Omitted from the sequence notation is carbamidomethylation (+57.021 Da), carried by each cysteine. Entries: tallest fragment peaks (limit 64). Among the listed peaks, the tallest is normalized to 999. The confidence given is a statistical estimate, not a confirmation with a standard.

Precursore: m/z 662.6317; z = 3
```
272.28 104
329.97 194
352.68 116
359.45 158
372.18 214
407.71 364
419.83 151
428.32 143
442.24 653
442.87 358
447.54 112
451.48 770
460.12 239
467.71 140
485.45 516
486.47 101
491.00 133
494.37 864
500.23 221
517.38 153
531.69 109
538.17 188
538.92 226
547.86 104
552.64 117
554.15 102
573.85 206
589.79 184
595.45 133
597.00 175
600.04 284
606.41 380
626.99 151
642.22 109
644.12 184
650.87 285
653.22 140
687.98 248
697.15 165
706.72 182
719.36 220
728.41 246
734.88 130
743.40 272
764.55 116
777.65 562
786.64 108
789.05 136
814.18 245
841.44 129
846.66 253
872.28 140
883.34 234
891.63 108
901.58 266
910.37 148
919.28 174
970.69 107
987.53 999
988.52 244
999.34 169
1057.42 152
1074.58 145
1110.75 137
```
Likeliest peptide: S(ph)QHSLAHASPNGTSATSPR - 0.80; SQHS(ph)LAHASPNGTSATSPR - 0.20
Positional isomers that this scan does not fully resolve.
Precursor neutral mass: 1984.873 Da
Matched peaks (best match): 272.28 (y2), 352.68 (b6++), 372.18 (b7-H3PO4++), 407.71 (b8-H3PO4++), 442.24 (y4-H2O), 451.48 (b9-H3PO4++), 460.12 (y4), 494.37 (y10++), 500.23 (b9++ or b10-H3PO4++), 719.36 (y7), 728.41 (b14++), 743.40 (b7-H3PO4), 777.65 (y16++), 841.44 (b7), 987.53 (y10), 988.52 (y10 M+1), 999.34 (b9), 1074.58 (y11)

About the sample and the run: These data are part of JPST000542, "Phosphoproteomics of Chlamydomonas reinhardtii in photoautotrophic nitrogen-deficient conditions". Experimental condition: organism: Chlamydomonas reinhardtii; material: cells; medium: photoautotrophic, nitrogen-deficient, air with 5% CO2. The enzyme used for digestion was trypsin. The instrument was LTQ Orbitrap. Fragment masses are of low resolution, good to about 0.5 m/z.